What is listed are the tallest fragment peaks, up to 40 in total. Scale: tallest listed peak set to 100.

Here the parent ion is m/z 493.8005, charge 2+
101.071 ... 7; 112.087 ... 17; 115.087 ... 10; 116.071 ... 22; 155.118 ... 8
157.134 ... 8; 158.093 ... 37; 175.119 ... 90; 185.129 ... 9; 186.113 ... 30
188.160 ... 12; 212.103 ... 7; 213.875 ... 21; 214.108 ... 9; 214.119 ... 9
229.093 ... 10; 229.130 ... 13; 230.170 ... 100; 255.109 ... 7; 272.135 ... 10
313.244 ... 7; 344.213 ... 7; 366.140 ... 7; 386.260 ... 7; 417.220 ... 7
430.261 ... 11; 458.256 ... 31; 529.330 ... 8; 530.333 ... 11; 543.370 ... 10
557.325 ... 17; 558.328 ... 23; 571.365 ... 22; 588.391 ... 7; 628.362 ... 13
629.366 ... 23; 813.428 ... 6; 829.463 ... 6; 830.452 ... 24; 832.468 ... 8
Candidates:
1. (+229.16)-NNVALAR (confidence 0.95)
PTMs: a TMT 6/10/11-plex tag on the N-terminus; Bond coverage: 5 of 6; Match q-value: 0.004; Neutral mass: 985.586 Da; Order taken from the database: L5-A6
Fragment annotation:
112.087 → R-NH3 immonium
158.093 → y1-NH3
175.119 → y1
229.130 → y2-NH3
230.170 → intact tag
344.213 → b1
430.261 → a2
458.256 → b2
529.330 → a3
557.325 → b3
628.362 → b4

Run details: The origin of the sample is Drosophila melanogaster. Sample details: material: whole embryos; time: 3-5 h after egg laying (post-MZT); extract: iPOND streptavidin pull-down of EdU-labelled nascent chromatin; multiplexed conditions: EdU pulse and thymidine chase replicates. Proteins were digested with trypsin. MS2 fragmentation method: HCD.